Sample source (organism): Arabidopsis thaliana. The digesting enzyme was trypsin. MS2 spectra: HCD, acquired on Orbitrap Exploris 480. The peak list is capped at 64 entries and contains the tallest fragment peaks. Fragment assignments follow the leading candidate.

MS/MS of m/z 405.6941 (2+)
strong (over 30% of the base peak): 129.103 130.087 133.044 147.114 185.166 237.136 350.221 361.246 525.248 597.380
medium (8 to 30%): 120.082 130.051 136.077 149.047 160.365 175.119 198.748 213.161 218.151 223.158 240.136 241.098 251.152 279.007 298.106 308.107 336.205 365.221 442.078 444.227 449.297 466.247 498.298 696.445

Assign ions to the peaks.
y4+: 525.248
y1+: 147.114
y1-H2O+: 129.103
imm C(cam): 133.044
y1-NH3+: 130.087
y3+: 365.221
y2+: 218.151
imm F: 120.082

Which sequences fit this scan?
EGVC[Carbamidomethyl]FAK
Estimated probability: 0.98